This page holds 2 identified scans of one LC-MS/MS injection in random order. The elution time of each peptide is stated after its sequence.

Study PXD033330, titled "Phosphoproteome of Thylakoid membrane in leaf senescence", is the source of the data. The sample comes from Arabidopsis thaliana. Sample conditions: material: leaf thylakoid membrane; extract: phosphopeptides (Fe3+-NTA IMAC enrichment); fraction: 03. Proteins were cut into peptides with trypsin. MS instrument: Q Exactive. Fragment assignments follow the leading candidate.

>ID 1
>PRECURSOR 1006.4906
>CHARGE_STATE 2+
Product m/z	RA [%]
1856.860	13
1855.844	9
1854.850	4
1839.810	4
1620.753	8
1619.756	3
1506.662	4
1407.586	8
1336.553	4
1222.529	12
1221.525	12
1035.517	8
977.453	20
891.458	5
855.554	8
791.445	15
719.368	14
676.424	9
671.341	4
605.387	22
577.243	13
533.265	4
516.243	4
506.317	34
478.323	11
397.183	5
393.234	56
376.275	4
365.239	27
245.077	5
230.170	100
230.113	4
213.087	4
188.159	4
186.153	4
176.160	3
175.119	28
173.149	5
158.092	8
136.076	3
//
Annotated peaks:
- 175.119: y1
- 533.265: y4
- 719.368: y6
- 977.453: y8
- 1221.525: y10
- 1336.553: y11
- 1407.586: y12
- 1506.662: y13
- 393.234: b1
- 506.317: b2
- 605.387: b3
- 676.424: b4
- 791.445: b5
- 1035.517: b7
- 158.092: y1-NH3
- 516.243: y4-NH3
- 365.239: a1
- 478.323: a2
- 230.113: internal-TQ
- 245.077: internal-DE
- 136.076: immonium Y
- 230.170: whole tag
- 1222.529: y10 iso1
Ranked matches:
  (tmt)-YLVADEDEESVTQER (prob. 99%)
Eluted at 99.5 min

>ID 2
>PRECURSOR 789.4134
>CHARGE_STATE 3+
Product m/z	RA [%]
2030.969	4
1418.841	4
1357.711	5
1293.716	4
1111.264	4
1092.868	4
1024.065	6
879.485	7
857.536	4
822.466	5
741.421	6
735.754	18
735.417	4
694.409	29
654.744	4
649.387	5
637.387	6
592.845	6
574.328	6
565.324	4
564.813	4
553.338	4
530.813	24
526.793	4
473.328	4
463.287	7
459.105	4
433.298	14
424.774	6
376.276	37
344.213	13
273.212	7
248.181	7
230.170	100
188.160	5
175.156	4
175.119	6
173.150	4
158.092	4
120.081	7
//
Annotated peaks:
- 376.276: y1
- 433.298: y2
- 637.387: y4
- 694.409: y5
- 822.466: y6
- 879.485: y7
- 344.213: b1
- 424.774: b3++
- 530.813: b5++
- 565.324: b6-H3PO4++
- 463.287: a2
- 120.081: immonium F
- 230.170: whole tag
Ranked matches:
  (tmt)-NFK(tmt)PDS(ph)M(ox)LGQGGFGK(tmt) (prob. 99%)
Eluted at 113.8 min